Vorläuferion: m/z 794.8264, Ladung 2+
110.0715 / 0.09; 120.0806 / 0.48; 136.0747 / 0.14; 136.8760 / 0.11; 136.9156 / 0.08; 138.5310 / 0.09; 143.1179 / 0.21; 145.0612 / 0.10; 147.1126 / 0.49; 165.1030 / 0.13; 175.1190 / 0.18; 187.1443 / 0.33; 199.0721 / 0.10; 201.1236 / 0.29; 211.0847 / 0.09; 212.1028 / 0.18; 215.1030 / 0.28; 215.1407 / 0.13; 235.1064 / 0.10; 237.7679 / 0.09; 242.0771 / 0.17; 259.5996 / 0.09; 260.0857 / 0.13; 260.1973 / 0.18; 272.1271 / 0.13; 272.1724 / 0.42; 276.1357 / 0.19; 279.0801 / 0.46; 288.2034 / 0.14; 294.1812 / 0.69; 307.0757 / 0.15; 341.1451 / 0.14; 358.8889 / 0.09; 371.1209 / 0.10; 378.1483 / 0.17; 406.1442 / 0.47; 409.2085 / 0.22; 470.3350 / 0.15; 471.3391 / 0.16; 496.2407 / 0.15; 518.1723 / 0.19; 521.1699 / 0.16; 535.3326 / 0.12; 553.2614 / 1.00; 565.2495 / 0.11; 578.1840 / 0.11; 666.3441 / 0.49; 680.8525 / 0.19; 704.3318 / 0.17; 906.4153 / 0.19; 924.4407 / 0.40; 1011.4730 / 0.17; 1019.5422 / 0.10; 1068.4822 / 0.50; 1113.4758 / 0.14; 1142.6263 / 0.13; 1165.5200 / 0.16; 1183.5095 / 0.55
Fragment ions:
imm(F): 120.0806
imm(Y): 136.0747
internal-GS: 145.0612
y1: 147.1126
internal-VD: 215.1030
internal-DGS-H2O: 242.0771
internal-DGS: 260.0857
a2: 279.0801
y2: 294.1812
b2: 307.0757
a3: 378.1483
b3: 406.1442
y3: 409.2085
y4: 496.2407
b4: 521.1699
y5: 553.2614
y6: 666.3441
y8-H2O: 906.4153
y8: 924.4407
y9: 1011.4730
y10: 1068.4822
y11: 1183.5095
Top candidate: C(+39.99)YVDGSEEIGSDFK
Confidence in the match: 75%
Measured neutral mass: 1587.638 Da

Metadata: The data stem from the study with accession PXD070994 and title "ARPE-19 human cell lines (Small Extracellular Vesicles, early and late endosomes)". Sample source (organism): Homo sapiens. The sample: strain: ARPE-19; material: small extracellular vesicles. Cleaved with trypsin. Instrument | Q Exactive HF.